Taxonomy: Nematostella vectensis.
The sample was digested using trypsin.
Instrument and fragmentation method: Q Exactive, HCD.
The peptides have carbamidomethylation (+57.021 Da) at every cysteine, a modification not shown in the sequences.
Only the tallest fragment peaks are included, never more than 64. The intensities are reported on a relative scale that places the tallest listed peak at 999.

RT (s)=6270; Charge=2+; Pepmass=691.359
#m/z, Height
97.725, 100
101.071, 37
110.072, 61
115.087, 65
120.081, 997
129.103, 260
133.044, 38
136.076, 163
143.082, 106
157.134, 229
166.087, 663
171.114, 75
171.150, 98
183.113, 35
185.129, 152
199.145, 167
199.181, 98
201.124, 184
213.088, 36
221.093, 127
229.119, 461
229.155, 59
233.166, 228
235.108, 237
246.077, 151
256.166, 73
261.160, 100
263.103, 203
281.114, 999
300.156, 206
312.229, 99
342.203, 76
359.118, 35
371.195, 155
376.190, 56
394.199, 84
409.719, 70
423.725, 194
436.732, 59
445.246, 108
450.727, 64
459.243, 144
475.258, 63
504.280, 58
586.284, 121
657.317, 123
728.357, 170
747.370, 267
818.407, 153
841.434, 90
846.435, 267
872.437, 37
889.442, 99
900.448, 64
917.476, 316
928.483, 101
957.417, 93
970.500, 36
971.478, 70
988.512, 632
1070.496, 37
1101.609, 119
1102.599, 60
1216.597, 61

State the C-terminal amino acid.
Phenylalanine (F)

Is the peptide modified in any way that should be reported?
No, none to report.

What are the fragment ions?
y1 = 166.087, y2 = 281.114, y3 = 394.199, b2 = 261.160, b4 = 504.280, b6 = 747.370, b7 = 846.435, b7++ = 423.725, b8 = 917.476, b8++ = 459.243, b9 = 988.512, b10 = 1101.609, y2-H2O = 263.103, y3-H2O = 376.190, b8-NH3 = 900.448, b8-NH3++ = 450.727, b9-H2O = 970.500, b9-NH3 = 971.478, a2 = 233.166, internal-AA-CO = 115.087, internal-AA = 143.082, internal-AI-CO = 157.134, internal-VA = 171.114, internal-AI = 185.129, internal-EV-CO = 201.124, internal-EV = 229.119, internal-AAI = 256.166, internal-EVA = 300.156, internal-DNE = 359.118, internal-EVAA = 371.195, imm F = 120.081

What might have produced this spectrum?
FLKDNEVAAIDF
Probability correct: 99%

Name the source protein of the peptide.
Thioredoxin (NEMVEDRAFT_v1g236543, A7RQN2), residues 13 to 24.

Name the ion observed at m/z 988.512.
m/z 988.512 is b9: the first 9 residues (FLKDNEVAA), charge 1+.

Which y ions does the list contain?
y1, y2 and y3.